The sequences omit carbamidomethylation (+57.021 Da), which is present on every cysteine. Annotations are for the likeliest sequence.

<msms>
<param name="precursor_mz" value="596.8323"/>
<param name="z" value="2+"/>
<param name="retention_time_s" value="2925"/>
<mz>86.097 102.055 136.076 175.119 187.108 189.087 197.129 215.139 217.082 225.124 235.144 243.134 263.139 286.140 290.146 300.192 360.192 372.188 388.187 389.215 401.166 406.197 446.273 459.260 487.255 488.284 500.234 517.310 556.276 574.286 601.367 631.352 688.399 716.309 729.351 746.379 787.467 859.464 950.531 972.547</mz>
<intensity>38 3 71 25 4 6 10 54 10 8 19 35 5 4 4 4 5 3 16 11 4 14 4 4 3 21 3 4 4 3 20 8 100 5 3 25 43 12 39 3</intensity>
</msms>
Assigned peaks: [(175.12, "y1 +R"), (290.15, "y2 +D"), (389.22, "y3 +V"), (488.28, "y4 +V"), (601.37, "y5 +L"), (688.40, "y6 +S"), (787.47, "y7 +V"), (950.53, "y8 +Y"), (243.13, "b2 +EL"), (406.20, "b3 +Y"), (372.19, "y3-17"), (225.12, "b2-18"), (388.19, "b3-18"), (487.26, "b4-18"), (574.29, "b5-18"), (102.06, "a1"), (215.14, "a2"), (187.11, "internal VS"), (235.14, "internal YV-28"), (263.14, "internal YV"), (300.19, "internal VSL"), (86.10, "Imm-L/I"), (136.08, "Imm-Y")]
Sequence: ELYVSLVVDR
ID confidence: 99%
Modifications: none
Molecular formula: C54H89N13O17
Calculated monoisotopic mass: 1191.6499 Da
Precursor error: +0.1 ppm
Bond coverage: 8 of 9
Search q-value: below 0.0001
Neutral mass: 1191.650 Da
Residues the ladder does not order: E1-L2

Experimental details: The biological source of the sample is Cupriavidus necator H16. Recorded for this sample: strain: H16 (DSM 428); genome: GCA_000009285.2; material: whole cells; setting: chemostat steady state; medium: minimal medium, ammonium limitation (fructose carbon source); dilution rate: 0.20 per hour. The protein sample was treated with trypsin for digestion. Setup: Q Exactive HF, HCD.